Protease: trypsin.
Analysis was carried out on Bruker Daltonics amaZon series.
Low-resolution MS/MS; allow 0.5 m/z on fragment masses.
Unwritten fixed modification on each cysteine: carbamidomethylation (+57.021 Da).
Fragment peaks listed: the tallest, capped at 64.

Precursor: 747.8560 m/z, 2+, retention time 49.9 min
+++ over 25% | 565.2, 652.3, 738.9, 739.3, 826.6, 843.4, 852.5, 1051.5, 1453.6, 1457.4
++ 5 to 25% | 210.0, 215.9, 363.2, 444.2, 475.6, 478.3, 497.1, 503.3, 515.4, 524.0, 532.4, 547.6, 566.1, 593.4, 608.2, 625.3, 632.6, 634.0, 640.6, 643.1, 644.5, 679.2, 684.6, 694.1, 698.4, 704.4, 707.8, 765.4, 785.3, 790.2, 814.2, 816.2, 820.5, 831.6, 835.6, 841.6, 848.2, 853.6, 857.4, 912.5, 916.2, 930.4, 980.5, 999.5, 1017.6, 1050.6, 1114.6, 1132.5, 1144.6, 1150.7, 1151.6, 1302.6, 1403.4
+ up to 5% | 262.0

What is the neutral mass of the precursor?
1493.697 Da, calculated as (m/z − 1.00728) × 2.

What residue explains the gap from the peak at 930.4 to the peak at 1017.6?
The spacing comes out at 87.2. That corresponds to serine (S), residue mass 87.0.

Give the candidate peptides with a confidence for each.
1) TNEVAQSLSSDTSR: firm, 99%

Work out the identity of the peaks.
363.2 [y3], 444.2 [b4], 478.3 [y4], 497.1 [b5-H2O], 515.4 [b5], 565.2 [y5], 566.1 [y5 isotope], 625.3 [b6-H2O], 640.6 [y12++], 652.3 [y6], 738.9 [precursor-H2O++], 765.4 [y7], 843.4 [b8], 852.5 [y8], 853.6 [y8 isotope], 912.5 [b9-H2O], 930.4 [b9], 980.5 [y9], 999.5 [b10-H2O], 1017.6 [b10], 1051.5 [y10], 1114.6 [b11-H2O], 1132.5 [b11], 1150.7 [y11], 1151.6 [y11 isotope], 1302.6 [b13-H2O]

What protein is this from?
4Fe-4S ferredoxin iron-sulfur binding domain protein (dnm_058860, A0A975BRE2), residues 163 to 176.

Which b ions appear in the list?
b4, b5, b8, b9, b10 and b11.